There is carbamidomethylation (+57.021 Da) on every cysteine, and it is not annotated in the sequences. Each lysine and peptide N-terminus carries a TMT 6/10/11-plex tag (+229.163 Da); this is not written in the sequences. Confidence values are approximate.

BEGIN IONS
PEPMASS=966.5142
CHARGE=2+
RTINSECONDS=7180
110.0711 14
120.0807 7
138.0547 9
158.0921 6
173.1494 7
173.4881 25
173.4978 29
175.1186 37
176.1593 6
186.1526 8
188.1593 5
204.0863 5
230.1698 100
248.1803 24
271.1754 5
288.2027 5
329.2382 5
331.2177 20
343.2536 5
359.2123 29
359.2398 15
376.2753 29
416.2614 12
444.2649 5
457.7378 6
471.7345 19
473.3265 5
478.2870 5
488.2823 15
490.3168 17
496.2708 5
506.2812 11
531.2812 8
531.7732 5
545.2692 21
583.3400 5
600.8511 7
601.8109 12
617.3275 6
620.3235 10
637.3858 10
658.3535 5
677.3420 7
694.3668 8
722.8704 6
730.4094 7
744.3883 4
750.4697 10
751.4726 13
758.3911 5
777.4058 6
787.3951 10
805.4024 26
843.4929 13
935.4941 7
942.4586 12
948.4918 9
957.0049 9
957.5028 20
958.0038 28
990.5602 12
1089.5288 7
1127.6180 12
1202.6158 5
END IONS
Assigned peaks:
175.1186	y(1)
288.2027	y(2)
359.2398	y(3)
488.2823	y(4)
617.3275	y(5)
730.4094	y(6)
843.4929	y(7)
990.5602	y(8)
1127.6180	y(9)
359.2123	b(1)
506.2812	b(2)
620.3235	b(3)
677.3420	b(4)
805.4024	b(5)
942.4586	b(6)
1089.5288	b(7)
545.2692	b(7)^2
1202.6158	b(8)
601.8109	b(8)^2
658.3535	b(9)^2
722.8704	b(10)^2
787.3951	b(11)^2
158.0921	y(1)-NH3
271.1754	y(2)-NH3
331.2177	a(1)
478.2870	a(2)
777.4058	a(5)
957.5028	parent-H2O^2
958.0038	parent-NH3^2
110.0711	imm(H)
120.0807	imm(F)
230.1698	intact tag
Best hit: EFNGQHFILEEAIR (99%)
Modified residues: only the fixed ones; Monoisotopic mass: 1931.0104 Da; Error: +1.8 ppm; Explained intensity: 60%; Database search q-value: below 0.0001; Neutral mass: 1931.014 Da; Residues whose order the peaks leave open: none

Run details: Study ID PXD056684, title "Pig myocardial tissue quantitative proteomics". The sample material stems from Sus scrofa domesticus. Recorded for this sample: strain: Large White; material: myocardial tissue. The enzyme used for digestion was trypsin. MS2 spectra: HCD, acquired on Orbitrap Fusion.